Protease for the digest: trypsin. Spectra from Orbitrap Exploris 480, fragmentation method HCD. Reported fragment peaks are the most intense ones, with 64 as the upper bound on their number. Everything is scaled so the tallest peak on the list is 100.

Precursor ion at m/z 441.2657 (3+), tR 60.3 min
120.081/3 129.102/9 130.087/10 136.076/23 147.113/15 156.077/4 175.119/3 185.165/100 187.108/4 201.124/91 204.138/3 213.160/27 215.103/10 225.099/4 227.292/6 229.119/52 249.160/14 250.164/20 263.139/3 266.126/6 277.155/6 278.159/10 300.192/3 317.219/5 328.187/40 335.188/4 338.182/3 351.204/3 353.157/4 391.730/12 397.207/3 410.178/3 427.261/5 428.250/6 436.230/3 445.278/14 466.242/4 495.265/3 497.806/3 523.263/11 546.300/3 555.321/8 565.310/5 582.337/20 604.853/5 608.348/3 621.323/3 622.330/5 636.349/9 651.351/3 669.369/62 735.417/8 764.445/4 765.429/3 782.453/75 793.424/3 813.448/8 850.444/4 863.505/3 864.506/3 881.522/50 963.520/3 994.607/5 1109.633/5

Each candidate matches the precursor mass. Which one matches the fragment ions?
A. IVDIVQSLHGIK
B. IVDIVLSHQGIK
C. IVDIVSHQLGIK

(B)
A count of matched b and y ions gives 12 for A, 16 for B and 13 for C.

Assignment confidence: very high, 99%
Labelled peaks:
a2: 185.165
internal-LS: 201.124
y7: 782.453
y6: 669.369
internal-DI: 229.119
y8: 881.522
b3: 328.187
b2: 213.160
y5: 582.337
y1: 147.113
y4: 445.278
y7++: 391.730
internal-VD: 215.103
y1-NH3: 130.087
y1-H2O: 129.102
y10++: 555.321
y4-NH3: 428.250
internal-HQ: 266.126
y9: 994.607
y5-NH3: 565.310
y10: 1109.633
y3: 317.219
y11++: 604.853
internal-SHQ: 353.157
y6++: 335.188
y7-H2O: 764.445
internal-VD-CO: 187.108
internal-SH: 225.099
internal-LSHQ: 466.242
a3: 300.192
internal-SHQG: 410.178
y9++: 497.806
y8-H2O: 863.505
y7-NH3: 765.429
internal-LSH: 338.182
internal-HQGI: 436.230